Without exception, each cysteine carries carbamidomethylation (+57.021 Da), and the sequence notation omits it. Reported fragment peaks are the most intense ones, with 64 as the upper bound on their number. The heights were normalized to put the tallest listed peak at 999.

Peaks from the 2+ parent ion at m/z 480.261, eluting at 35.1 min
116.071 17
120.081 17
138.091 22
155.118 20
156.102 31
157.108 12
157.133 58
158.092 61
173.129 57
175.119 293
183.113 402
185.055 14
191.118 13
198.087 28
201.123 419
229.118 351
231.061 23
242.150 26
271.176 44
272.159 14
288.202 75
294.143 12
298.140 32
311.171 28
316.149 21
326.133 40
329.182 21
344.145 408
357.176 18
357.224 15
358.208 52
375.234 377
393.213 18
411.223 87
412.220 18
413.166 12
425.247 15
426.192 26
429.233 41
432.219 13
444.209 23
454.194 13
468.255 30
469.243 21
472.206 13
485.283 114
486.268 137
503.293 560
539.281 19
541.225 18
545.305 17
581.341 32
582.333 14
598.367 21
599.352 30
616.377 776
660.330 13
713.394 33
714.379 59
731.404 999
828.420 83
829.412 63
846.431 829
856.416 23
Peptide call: IDDLQSIR, 0.99
Intensity explained: 84%
Bond coverage: 7 of 7
What each peak is: y6 731.404, y7 846.431, y5 616.377, y4 503.293, a2 201.123, b3 344.145, y3 375.234, b2 229.118, y1 175.119, y4-NH3 486.268, y4-H2O 485.283, y7-H2O 828.420, y2 288.202, y7-NH3 829.412, y1-NH3 158.092, y6-NH3 714.379, y3-NH3 358.208, y2-NH3 271.176, b3-H2O 326.133, y6-H2O 713.394, y5-NH3 599.352, int LQS-H2O 311.171, int LQ 242.150, int DD 231.061, int DLQS 444.209, a3 316.149, int LQS 329.182, y5-H2O 598.367, int DLQ 357.176, y3-H2O 357.224, int DDLQ 472.206, y1-H2O 157.108

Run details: The sample is from Homo sapiens. Note that fragmentation was by HCD.